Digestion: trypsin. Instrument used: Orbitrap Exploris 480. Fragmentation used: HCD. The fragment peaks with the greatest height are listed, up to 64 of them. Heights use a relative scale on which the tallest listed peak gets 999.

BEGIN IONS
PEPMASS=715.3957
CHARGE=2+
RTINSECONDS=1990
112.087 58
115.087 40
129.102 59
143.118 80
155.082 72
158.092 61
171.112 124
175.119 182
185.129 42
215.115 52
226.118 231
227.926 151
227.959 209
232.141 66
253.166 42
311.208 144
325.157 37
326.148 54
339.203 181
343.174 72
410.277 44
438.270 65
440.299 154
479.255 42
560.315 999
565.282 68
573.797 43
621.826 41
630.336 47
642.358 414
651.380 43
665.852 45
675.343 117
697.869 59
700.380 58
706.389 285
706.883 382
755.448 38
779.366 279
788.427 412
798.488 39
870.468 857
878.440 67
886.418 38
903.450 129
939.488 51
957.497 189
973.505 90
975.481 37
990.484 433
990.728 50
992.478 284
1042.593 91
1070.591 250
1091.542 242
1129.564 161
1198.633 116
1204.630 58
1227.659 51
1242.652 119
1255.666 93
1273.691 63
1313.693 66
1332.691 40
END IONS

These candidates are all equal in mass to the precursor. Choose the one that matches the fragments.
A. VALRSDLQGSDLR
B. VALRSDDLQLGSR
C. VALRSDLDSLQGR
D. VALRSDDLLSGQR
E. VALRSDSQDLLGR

Answer: C, VALRSDLDSLQGR. b and y ions matched in the spectrum: 13 for A, 13 for B, 20 for C, 14 for D and 13 for E.

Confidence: 0.99
Ion assignments: y5 = 560.315, b8 = 870.468, y9 = 990.484, b6 = 642.358, y7 = 788.427, prec-NH3++ = 706.883, prec-H2O++ = 706.389, b10 = 1070.591, b9 = 957.497, y1 = 175.119, y10-NH3 = 1129.564, b4 = 440.299, y8 = 903.450, b2 = 171.112, y11-NH3 = 1242.652, y6 = 675.343, b11 = 1198.633, b12 = 1255.666, a10 = 1042.593, a2 = 143.118, y3-NH3 = 343.174, y10-NH3++ = 565.282, y2 = 232.141, y12-NH3 = 1313.693, y1-NH3 = 158.092, immonium R-NH3 = 112.087, y2-NH3 = 215.115, b9-H2O = 939.488, y11++ = 630.336, y12++ = 665.852, y10++ = 573.797, b9++ = 479.255, int. AL = 185.129, y11-NH3++ = 621.826, b7 = 755.448